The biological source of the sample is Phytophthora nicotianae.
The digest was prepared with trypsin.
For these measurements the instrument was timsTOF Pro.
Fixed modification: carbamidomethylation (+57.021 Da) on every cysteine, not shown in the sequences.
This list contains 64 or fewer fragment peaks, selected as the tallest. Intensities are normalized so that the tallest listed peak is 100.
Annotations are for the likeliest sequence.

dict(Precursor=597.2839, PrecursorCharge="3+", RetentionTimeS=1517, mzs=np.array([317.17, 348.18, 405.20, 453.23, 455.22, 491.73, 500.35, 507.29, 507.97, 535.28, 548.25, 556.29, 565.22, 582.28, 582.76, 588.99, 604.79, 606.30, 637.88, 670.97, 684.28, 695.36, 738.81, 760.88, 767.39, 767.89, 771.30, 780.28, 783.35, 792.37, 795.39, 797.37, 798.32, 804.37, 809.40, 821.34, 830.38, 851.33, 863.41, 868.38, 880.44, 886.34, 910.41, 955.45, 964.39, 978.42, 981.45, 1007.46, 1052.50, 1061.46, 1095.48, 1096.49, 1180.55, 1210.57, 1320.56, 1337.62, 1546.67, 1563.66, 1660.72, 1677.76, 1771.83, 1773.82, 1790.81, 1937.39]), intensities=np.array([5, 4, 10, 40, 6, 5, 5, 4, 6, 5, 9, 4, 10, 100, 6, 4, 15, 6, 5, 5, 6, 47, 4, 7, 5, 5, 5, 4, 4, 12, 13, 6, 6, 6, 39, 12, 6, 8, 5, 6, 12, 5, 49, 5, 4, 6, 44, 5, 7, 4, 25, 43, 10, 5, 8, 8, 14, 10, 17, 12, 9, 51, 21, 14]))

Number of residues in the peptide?
15 residues.

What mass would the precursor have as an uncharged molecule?
By the relation M = (m/z − 1.00728) × 3, M is 1788.830 Da.

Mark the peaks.
- y3 +FMR, 453.23
- y4 +E, 582.28
- y5 +L, 695.36
- y5 2+, 348.18
- y6 +N, 809.40
- y7 +A, 880.44
- y13, 1563.66
- b7, 795.39
- b8 +D, 910.41
- b9 +A, 981.45
- b10 +N, 1095.48
- b10 2+, 548.25
- b11 2+ +L, 604.79
- b12 +E, 1337.62
- y6-NH3, 792.37
- y7-NH3, 863.41
- y8-NH3, 978.42
- y14-NH3 2+, 830.38
- a7, 767.39

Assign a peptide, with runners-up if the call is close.
ILAHECADANLEFMR
ID confidence: firm
Also possible: nothing close

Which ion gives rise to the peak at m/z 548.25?
That peak, m/z 548.25, is b10 2+: the first 10 residues (ILAHECADAN), charge 2+.

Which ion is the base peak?
m/z 582.28 = y4; the last 4 residues (EFMR), charge 1+.

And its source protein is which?
NADH dehydrogenase 1 alpha subcomplex subunit 8-A (AM587_10011167, W2MP53), residues 24 to 38.

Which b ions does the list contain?
b7, b8, b9, b10, b11 and b12.